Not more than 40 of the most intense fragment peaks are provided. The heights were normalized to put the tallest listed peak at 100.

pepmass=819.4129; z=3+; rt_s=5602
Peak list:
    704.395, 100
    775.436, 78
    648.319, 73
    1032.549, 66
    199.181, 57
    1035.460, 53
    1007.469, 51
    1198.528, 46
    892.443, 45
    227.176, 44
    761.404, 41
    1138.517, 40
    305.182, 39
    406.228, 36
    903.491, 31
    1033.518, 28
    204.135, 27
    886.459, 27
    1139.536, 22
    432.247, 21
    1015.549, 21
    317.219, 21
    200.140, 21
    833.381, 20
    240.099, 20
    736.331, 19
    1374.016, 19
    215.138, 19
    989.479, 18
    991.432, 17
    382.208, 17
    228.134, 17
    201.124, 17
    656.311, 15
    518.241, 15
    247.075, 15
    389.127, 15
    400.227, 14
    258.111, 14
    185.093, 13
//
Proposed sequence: LLYECNPMAYIIEQAGGLATTGK
How sure: 99%
Also possible: nothing close
Calculated monoisotopic mass: 2455.2127 Da
Precursor error: +1.7 ppm
Matched intensity: 59%
Order not shown by the fragments: Y3-N6, M8-A9, G16-A19, G22-K23
Ion assignments:
204.135 y(2) +GK
305.182 y(3) +T
406.228 y(4) +T
704.395 y(8)
775.436 y(9) +A
903.491 y(10) +Q
1032.549 y(11) +E
227.176 b(2) +LL
736.331 b(6)
833.381 b(7) +P
1035.460 b(9) +MA
1198.528 b(10) +Y
886.459 y(10)-NH3
199.181 a(2)
1007.469 a(9)
228.134 internal-GGL
240.099 internal-EQ-H2O
258.111 internal-EQ

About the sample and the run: Proteolysis: trypsin. The spectra were recorded with HCD fragmentation.